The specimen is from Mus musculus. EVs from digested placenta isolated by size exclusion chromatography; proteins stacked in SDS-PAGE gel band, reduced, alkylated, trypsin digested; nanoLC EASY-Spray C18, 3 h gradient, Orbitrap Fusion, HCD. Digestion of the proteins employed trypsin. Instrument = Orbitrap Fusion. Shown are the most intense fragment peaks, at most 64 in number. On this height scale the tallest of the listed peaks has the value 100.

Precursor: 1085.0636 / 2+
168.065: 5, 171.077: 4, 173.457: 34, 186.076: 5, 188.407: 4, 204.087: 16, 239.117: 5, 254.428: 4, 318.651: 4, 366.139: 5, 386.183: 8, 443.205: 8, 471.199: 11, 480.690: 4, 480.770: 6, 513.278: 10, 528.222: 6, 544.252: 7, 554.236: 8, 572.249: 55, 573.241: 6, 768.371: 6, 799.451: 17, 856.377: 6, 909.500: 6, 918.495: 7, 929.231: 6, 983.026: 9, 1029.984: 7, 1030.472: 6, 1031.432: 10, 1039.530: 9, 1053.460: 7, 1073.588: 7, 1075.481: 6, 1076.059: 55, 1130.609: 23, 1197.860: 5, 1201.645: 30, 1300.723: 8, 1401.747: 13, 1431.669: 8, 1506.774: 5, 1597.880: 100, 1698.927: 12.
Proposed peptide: GEFHTPVTVAGPHVVQPSGPR (prob. 0.90)
Molecular formula: C97H149N29O28
Error: -0.0 ppm
Explained intensity: 71%
Backbone bonds with an ion: 9 of 20
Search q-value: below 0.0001
Measured neutral mass: 2168.113 Da
What each peak is:
168.065: 5 none, 171.077: 4 none, 173.457: 34 none, 186.076: 5 none, 188.407: 4 none, 204.087: 16 none, 239.117: 5 internal HT, 254.428: 4 none, 318.651: 4 none, 366.139: 5 none, 386.183: 8 internal FHT, 443.205: 8 a(4), 471.199: 11 b(4), 480.690: 4 none, 480.770: 6 none, 513.278: 10 y(5), 528.222: 6 none, 544.252: 7 a(5), 554.236: 8 b(5)-H2O, 572.249: 55 b(5), 573.241: 6 none, 768.371: 6 b(7), 799.451: 17 y(16)++, 856.377: 6 none, 909.500: 6 y(18)-H2O++, 918.495: 7 y(18)++, 929.231: 6 none, 983.026: 9 y(19)-H2O++, 1029.984: 7 none, 1030.472: 6 none, 1031.432: 10 none, 1039.530: 9 b(10), 1053.460: 7 none, 1073.588: 7 y(10), 1075.481: 6 none, 1076.059: 55 precursor-H2O++, 1130.609: 23 y(11), 1197.860: 5 none, 1201.645: 30 y(12), 1300.723: 8 y(13), 1401.747: 13 y(14), 1431.669: 8 none, 1506.774: 5 none, 1597.880: 100 y(16), 1698.927: 12 y(17).